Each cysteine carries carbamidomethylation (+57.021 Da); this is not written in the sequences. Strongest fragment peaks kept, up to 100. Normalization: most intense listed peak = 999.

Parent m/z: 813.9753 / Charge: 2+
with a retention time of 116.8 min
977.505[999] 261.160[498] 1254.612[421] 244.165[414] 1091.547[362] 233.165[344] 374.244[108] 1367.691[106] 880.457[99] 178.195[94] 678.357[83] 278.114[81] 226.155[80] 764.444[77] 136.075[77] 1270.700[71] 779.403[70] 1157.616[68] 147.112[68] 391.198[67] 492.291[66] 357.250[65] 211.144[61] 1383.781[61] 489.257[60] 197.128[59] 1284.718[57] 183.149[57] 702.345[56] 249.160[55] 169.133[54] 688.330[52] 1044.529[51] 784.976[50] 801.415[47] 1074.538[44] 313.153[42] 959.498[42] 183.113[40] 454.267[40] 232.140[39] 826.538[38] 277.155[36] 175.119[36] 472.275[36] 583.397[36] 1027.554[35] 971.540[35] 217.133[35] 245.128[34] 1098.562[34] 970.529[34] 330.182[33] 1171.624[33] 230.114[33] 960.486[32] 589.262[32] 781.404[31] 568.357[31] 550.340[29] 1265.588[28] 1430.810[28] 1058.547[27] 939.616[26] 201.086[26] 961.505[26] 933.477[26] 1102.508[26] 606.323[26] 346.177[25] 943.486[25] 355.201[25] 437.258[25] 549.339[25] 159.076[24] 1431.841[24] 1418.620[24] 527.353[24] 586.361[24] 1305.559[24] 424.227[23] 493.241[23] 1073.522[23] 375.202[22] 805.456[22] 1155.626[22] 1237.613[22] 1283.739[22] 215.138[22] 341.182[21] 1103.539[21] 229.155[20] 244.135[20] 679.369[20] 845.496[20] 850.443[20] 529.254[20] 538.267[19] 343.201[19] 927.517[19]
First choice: VPFSQEIKDLILPK
Confidence: almost certain
Modifications: none; Molecular formula: C77H127N17O21; Calculated monoisotopic mass: 1625.9392 Da; Precursor error: -2.0 ppm; Bond coverage: 10 of 13; Source protein: Phosphatidylinositol 4-kinase type 2-alpha (PI4K2A, Q9BTU6); Protein positions: 374-387; Precursor neutral mass: 1625.936 Da
Identified fragments: [(244.165, "y2"), (226.155, "y2-H2O"), (764.444, "y13++"), (1270.700, "b11"), (1157.616, "b10"), (147.112, "y1"), (357.250, "y3"), (1383.781, "b12"), (197.128, "b2"), (169.133, "a2"), (688.330, "b6"), (1044.529, "b9"), (801.415, "b7"), (826.538, "y7"), (1430.810, "y12"), (939.616, "y8"), (805.456, "precursor-NH3++"), (1283.739, "y11")]
Probable second peptide in the scan: LFIYNPTTGEFLGR (2+, m/z 814.43): y1 175.119, y2 232.140, b2 261.160, b3 374.244, y4 492.291, y6 678.357, y7 779.403, y9 977.505, y10 1091.547, y11 1254.612, y12 1367.691

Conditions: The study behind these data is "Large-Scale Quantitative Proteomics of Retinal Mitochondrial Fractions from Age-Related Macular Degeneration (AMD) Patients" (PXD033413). The biological source of the sample is Homo sapiens. Sample conditions: material: retinal pigment epithelium, organelle-enriched fraction; clinical group: early AMD (Minnesota Grading System stage 2). The enzyme used for digestion was trypsin. Source instrument: Orbitrap Fusion Lumos.